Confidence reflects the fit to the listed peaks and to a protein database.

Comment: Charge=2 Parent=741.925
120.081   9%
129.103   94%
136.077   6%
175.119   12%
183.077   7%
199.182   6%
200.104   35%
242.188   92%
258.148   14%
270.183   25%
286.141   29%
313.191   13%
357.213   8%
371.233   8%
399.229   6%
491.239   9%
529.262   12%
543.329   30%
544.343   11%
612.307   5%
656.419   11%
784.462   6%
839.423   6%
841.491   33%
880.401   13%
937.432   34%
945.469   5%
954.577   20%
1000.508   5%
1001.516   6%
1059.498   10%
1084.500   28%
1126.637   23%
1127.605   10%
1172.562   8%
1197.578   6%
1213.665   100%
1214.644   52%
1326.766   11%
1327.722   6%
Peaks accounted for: 1213.665 y12 | 129.103 a1 | 242.188 a2 | 841.491 y8 | 543.329 y5 | 286.141 internal GDL | 270.183 b2 | 1126.637 y11 | 954.577 y9 | 258.148 internal LSG | 175.119 y1 | 529.262 b5 | 656.419 y6 | 357.213 b3 | 784.462 y7
Rank 1: [+57.0215]-VLSGDLGQLPTGIR
Match probability: 70%
Competing matches: another sequence or form (30%)
Observed mass: 1481.835 Da

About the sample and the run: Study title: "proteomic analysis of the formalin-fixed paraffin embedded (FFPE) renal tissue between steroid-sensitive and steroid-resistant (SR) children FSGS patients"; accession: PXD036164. The sample derives from Homo sapiens. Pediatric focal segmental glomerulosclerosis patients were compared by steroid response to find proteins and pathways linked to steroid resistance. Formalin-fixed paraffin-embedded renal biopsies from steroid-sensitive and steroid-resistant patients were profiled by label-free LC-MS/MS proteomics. Experimental condition: material: kidney biopsy, formalin-fixed paraffin-embedded; clinical group: focal segmental glomerulosclerosis (children). The protease used was trypsin. Instrument: Q Exactive HF (fragmentation by HCD).